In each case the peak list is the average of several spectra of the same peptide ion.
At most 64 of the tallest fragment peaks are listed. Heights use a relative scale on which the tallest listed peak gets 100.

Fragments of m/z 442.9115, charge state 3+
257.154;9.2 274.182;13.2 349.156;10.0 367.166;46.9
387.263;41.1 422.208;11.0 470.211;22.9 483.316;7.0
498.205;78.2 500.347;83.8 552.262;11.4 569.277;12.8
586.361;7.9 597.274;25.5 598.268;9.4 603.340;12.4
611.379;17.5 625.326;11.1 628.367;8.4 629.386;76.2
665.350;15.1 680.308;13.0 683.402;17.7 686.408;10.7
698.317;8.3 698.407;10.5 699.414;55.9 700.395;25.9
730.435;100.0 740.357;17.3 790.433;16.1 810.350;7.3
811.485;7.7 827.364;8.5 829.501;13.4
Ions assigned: 257.154 (y2-NH3), 274.182 (y2), 349.156 (b4-H2O), 367.166 (b4), 387.263 (y3), 470.211 (a5), 483.316 (y4-NH3), 498.205 (b5), 500.347 (y4), 569.277 (a6), 597.274 (b6), 598.268 (b6 isotope), 611.379 (y5-H2O), 629.386 (y5), 680.308 (b7-H2O), 698.317 (b7), 730.435 (y6), 811.485 (y7-H2O), 827.364 (b8), 829.501 (y7)
Proposed sequence: HASAMVTELIVR (prob. 0.99)
Chemical formula: C57H99N17O17S
Explained intensity: 72%

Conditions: Origin (species): Zea mays. The experiment used CID for fragmentation.